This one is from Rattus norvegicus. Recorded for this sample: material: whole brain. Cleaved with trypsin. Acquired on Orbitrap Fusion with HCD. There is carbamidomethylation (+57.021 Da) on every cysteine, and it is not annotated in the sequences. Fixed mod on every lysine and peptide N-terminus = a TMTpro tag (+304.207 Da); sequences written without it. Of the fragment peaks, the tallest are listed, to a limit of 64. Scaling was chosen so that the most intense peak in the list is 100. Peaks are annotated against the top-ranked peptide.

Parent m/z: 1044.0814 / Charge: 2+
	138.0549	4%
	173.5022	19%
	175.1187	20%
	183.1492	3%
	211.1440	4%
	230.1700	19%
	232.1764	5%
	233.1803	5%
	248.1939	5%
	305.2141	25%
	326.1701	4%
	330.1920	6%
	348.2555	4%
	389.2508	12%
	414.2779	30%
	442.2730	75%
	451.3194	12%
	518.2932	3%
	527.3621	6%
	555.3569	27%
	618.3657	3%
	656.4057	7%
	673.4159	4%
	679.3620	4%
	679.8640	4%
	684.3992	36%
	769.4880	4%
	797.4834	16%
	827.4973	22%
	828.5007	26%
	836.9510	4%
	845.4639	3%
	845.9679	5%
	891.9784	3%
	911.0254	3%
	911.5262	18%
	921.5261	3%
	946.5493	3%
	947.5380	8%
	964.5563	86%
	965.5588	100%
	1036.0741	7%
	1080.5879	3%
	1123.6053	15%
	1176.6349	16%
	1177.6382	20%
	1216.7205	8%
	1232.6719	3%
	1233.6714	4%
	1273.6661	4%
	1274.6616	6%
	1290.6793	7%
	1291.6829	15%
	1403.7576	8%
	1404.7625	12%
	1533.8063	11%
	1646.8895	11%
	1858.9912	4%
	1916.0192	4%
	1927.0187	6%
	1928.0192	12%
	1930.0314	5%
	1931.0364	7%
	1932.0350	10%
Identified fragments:
175.1187 → y1 +R
389.2508 → y3 +TL
518.2932 → y4 +E
827.4973 → y7 +PIV
964.5563 → y8 +H
1176.6349 → y10 +PD
1290.6793 → y11 +N
1403.7576 → y12 +I
442.2730 → b1 +H
555.3569 → b2 +L
684.3992 → b3 +E
797.4834 → b4 +I
911.5262 → b5 +N
1123.6053 → b7 +PD
679.3620 → b9^2 +HP
946.5493 → y8-H2O
947.5380 → y8-NH3
891.9784 → b13-NH3^2
414.2779 → a1
527.3621 → a2
656.4057 → a3
769.4880 → a4
183.1492 → internal PI-CO
211.1440 → internal PI
305.2141 → cleaved tag
679.8640 → b9^2 13C
965.5588 → y8 13C
1177.6382 → y10 13C
1404.7625 → y12 13C
Putative peptide: HLEINPDHPIVETLR - high
PTMs: only the fixed ones
Elemental formula: C87[13C]7H152N24[15N]2O27
Precursor error: -0.6 ppm
Explained intensity: 70%
Bonds covered: 11 of 14
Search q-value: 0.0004